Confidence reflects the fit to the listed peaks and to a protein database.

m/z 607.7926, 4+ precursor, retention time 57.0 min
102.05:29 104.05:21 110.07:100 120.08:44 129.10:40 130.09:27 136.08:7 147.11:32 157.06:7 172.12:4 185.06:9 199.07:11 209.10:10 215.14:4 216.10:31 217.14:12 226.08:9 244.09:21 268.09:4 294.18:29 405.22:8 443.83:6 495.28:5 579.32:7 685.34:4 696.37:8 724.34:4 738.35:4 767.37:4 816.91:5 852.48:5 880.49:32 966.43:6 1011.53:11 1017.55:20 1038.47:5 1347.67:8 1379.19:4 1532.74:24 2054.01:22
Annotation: 110.07: imm H; 120.08: imm F; 129.10: y1-H2O; 147.11: y1; 216.10: a2; 294.18: y2; 102.05: imm E; 130.09: y1-NH3; 2054.01: y18; 104.05: imm M; 244.09: b2; 209.10: int(AH); 226.08: b2-H2O; 405.22: y3-H2O; 696.37: int(PARLEE); 579.32: y5; 685.34: y18^3
Possible sequences:
#1 NEMPARLEEIAHAEEEGVEFK | 90%
Mods: none; Calculated monoisotopic mass: 2427.1376 Da; Measured neutral mass: 2427.141 Da

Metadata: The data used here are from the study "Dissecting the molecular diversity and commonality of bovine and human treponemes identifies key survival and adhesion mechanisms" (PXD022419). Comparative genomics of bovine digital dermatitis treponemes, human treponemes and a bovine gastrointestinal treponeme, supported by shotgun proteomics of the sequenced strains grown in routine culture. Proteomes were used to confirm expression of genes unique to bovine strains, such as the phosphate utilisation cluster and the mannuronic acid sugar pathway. The sample: material: cell pellet. Protein digestion was performed with trypsin. Analysis was carried out on Q Exactive.